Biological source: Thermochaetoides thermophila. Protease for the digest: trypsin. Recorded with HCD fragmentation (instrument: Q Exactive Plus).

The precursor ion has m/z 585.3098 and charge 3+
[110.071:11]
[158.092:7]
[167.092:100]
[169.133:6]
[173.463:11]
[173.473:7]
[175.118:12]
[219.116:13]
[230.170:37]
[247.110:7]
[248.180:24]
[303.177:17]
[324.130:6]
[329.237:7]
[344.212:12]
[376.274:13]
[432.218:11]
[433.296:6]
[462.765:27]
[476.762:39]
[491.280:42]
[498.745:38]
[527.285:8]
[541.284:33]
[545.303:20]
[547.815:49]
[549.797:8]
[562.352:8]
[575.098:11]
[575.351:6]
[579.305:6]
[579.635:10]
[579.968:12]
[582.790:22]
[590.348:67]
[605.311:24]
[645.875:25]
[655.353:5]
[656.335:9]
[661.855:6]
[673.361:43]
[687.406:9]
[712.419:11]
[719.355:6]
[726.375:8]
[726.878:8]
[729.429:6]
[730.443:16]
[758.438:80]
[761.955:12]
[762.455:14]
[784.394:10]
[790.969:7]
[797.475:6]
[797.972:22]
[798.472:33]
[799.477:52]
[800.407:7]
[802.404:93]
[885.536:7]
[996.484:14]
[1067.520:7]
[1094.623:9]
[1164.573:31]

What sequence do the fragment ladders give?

The precursor ion (m/z 585.3098, charge 3+) has a neutral mass of 1752.908 Da.

y ions read from the C-terminal end; the starting point is water plus a proton (19.018):
y1 175.118: +156.100 = R
y(n) 303.177: +128.059 = a gap consistent with Q, or A + G
y(n) 432.218: +129.041 = E
y(n) 545.303: +113.085 = L/I
y(n) 673.361: +128.058 = Q
y(n) 802.404: +129.043 = E
y(n) 996.484: +194.080 = H(+57.02)
y(n) 1067.520: +71.036 = A
y(n) 1164.573: +97.053 = P
Remaining mass between the last y ion and MH+: 589.34 = residues left unassigned

For the b series, read from the N-terminus and start from a proton (1.007):
b1 344.212: +343.205 = N with the terminal +229.16
b2 491.280: +147.068 = F
b3 590.348: +99.068 = V
b4 687.406: +97.058 = P
b5 758.438: +71.032 = A

Putting the steps together: (+229.16)-NFVPAH(+57.02)EQLE(128.059 Da)R. This is not a full sequence. Leu and Ile weigh the same, so both are written L.

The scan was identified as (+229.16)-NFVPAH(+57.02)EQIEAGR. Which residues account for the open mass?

128.059: AG, 128.059 by calculation
Calculated mass 1752.911 Da; observed 1752.908 Da.

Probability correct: 90%
Explained peaks:
- 110.071: imm H
- 158.092: y1-NH3
- 175.118: y1
- 230.170: whole tag
- 303.177: y3
- 324.130: internal-H(+57.02)E
- 344.212: b1
- 432.218: y4
- 476.762: b6++
- 491.280: b2
- 498.745: y8++
- 541.284: b7++
- 545.303: y5
- 562.352: a3
- 579.305: parent-H2O+++
- 579.635: parent-NH3+++
- 579.968: parent-NH3+++ isotope
- 582.790: y10++
- 590.348: b3
- 605.311: b8++
- 655.353: y6-H2O
- 656.335: y6-NH3
- 661.855: b9++
- 673.361: y6
- 687.406: b4
- 726.375: b10++
- 726.878: b10++ isotope
- 730.443: a5
- 758.438: b5
- 784.394: y7-H2O
- 802.404: y7
- 996.484: y8
- 1067.520: y9
- 1164.573: y10